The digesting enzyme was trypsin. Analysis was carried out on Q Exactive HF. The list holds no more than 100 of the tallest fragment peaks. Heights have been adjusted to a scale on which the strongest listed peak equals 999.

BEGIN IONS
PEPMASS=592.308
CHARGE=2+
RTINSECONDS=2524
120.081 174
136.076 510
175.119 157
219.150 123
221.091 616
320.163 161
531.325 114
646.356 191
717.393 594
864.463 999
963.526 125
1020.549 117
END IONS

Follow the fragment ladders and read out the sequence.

Precursor record: m/z 592.308 | charge 2+ | neutral mass 1182.601 Da.

y fragments, read from the C-terminus, starting with one water and one proton (19.018):
y1 175.119: +156.101 = R
y 531.325: +356.206 = an open gap
y 646.356: +115.031 = D
y 717.393: +71.037 = A
y 864.463: +147.070 = F
y 963.526: +99.063 = V
y 1020.549: +57.023 = G
Remaining mass between the last y ion and MH+: 163.06 = Y

b ions in order from the N-terminus, measured from a proton (1.007):
b2 221.091: +220.084 = perhaps G + Y (order unknown)
b3 320.163: +99.072 = V

Putting the steps together: YGVFAD{356.206}R. This is not a full sequence.

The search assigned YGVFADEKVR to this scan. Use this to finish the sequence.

EKV weighs 356.206, for the gap of 356.206.
Total: 1182.603 Da calculated, 1182.601 Da from the precursor.

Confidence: very high
Fragment annotation:
175.12 → y1
531.33 → y4
646.36 → y5
717.39 → y6
864.46 → y7
963.53 → y8
1020.55 → y9
221.09 → b2
320.16 → b3
120.08 → imm F
136.08 → imm Y